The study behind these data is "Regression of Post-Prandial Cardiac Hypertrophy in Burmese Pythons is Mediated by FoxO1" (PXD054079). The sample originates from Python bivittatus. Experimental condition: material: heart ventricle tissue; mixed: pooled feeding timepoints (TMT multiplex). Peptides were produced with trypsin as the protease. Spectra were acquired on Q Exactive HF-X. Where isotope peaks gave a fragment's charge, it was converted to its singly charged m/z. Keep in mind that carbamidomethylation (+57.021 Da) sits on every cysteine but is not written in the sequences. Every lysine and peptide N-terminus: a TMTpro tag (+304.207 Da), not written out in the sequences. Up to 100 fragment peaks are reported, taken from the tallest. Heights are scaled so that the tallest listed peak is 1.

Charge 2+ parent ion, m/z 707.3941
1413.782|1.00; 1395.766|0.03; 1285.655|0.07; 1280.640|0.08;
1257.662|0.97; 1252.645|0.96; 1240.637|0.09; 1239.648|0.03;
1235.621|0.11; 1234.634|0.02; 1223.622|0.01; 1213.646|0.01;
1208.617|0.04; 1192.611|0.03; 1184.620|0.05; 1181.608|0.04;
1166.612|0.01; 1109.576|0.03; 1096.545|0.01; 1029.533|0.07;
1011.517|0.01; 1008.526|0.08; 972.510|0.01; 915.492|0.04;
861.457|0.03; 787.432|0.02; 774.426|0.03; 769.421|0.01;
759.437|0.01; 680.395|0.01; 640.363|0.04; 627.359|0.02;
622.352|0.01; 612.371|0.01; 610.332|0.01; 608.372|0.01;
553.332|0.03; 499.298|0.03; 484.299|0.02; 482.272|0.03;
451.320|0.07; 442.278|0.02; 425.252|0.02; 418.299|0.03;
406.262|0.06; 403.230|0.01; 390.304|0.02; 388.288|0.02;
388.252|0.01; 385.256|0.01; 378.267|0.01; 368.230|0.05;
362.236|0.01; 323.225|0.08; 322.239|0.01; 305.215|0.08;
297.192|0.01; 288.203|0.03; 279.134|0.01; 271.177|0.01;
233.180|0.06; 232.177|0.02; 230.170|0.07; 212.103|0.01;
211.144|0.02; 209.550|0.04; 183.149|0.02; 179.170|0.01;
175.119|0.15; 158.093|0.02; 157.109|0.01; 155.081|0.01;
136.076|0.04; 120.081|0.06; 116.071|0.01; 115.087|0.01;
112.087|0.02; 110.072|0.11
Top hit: TFSFQGGPLR, probability 0.99
Mods: only the fixed ones; Calculated mass: 1412.7737 Da; Matched intensity: 38%; Bond coverage: 9 of 9; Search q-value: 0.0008; Protein: Collagen alpha-6(VI) chain (LOC103065903, A0A9F5IJ11); Protein positions: 96-105; Stretches of unproven order: none
Identified fragments: {"175.119": "y_1 +R", "288.203": "y_2 +L", "385.256": "y_3 +P", "442.278": "y_4 +G", "499.298": "y_5 +G", "627.359": "y_6 +Q", "774.426": "y_7 +F", "861.457": "y_8 +S", "1008.526": "y_9 +F", "406.262": "b_1 +T", "553.332": "b_2 +F", "640.363": "b_3 +S", "787.432": "b_4 +F", "915.492": "b_5 +Q", "972.510": "b_6 +G", "1029.533": "b_7 +G", "157.109": "y_1-H2O", "158.093": "y_1-NH3", "271.177": "y_2-NH3", "368.230": "y_3-NH3", "425.252": "y_4-NH3", "482.272": "y_5-NH3", "610.332": "y_6-NH3", "622.352": "b_3-H2O", "769.421": "b_4-H2O", "1011.517": "b_7-H2O", "378.267": "a_1", "612.371": "a_3", "759.437": "a_4", "1413.782": "prec", "112.087": "imm(R-NH3)", "120.081": "imm(F)", "305.215": "intact tag"}